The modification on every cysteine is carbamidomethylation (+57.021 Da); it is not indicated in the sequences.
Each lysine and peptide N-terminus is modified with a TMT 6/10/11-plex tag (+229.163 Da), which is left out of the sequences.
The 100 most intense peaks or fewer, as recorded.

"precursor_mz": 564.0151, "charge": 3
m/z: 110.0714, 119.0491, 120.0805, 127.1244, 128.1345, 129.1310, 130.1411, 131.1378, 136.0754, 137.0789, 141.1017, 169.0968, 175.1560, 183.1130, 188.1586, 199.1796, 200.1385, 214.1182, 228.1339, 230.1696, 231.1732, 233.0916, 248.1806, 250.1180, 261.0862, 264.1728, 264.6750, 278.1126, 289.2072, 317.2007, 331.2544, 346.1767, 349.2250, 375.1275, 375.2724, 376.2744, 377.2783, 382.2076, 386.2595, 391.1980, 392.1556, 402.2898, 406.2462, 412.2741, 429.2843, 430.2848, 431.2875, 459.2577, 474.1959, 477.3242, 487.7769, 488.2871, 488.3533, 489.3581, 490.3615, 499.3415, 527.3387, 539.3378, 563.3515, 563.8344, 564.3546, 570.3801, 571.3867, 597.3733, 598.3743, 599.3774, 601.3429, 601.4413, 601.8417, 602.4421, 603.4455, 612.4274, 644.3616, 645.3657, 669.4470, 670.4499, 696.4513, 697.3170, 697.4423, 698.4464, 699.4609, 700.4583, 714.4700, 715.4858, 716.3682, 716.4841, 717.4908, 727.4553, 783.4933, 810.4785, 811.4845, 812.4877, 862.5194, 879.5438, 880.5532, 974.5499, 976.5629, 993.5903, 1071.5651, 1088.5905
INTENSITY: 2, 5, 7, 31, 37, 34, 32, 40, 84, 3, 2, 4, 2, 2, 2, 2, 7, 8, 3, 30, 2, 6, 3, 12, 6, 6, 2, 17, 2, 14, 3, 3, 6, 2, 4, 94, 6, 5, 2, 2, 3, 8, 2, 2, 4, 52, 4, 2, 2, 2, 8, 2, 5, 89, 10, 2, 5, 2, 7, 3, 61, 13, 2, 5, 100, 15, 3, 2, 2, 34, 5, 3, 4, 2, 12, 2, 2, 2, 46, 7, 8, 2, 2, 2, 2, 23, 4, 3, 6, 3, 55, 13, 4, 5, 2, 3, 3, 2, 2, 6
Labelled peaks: 598.37 b4; 376.27 y1; 489.36 y2; 136.08 immonium Y; 811.48 b6; 430.28 b2; 697.44 b5; 131.14 reporter; 128.13 reporter; 129.13 reporter; 602.44 y3; 130.14 reporter; 127.12 reporter; 230.17 cleaved tag; 716.48 y4; 278.11 internal-NY; 599.38 b4 M+1; 317.20 b1; 570.38 a4; 812.49 b6 M+1; 250.12 internal-NY-CO; 669.45 a5; 490.36 y2 M+1; 402.29 a2; 699.46 y4-NH3; 214.12 internal-VN; 698.45 b5 M+1; 200.14 internal-NL-CO; 377.28 y1 M+1; 783.49 a6; 1088.59 b8; 603.45 y3 M+1; 527.34 b3; 879.54 y5; 382.21 internal-PAVN; 717.49 y4 M+1; 169.10 internal-PA; 431.29 b2 M+1; 862.52 y5-NH3; 137.08 immonium Y M+1; 976.56 y6-NH3; 228.13 internal-NL; 974.55 b7; 392.16 internal-NYN; 880.55 y5 M+1; 412.27 b2-H2O; 289.21 a1; 1071.57 b8-NH3; 700.46 y4-NH3 M+1; 391.20 internal-YNL; 499.34 a3; 670.45 a5 M+1; 571.39 a4 M+1; 141.10 internal-PA-CO; 993.59 y6; 231.17 cleaved tag M+1
Putative peptide: SLPAVNYNLLK (prob. 99%)
Modified residues: only the fixed ones | Chemical formula: C73[13C]8H134N16[15N]2O20 | Explained intensity: 83% | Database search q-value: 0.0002 | Source protein: Rho GTPase-activating protein 24 (ARHGAP24, A0A8V0XM50) | Protein's organism: Gallus gallus | Neutral mass: 1689.023 Da

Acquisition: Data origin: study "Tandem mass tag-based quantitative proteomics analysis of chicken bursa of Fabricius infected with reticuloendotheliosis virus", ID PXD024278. Sample organism: Gallus gallus. Sample details: strain: specific-pathogen-free chicken; material: bursa of Fabricius; fraction: 5. The proteins underwent trypsin digestion. Instrument: Q Exactive Plus (fragmentation by HCD).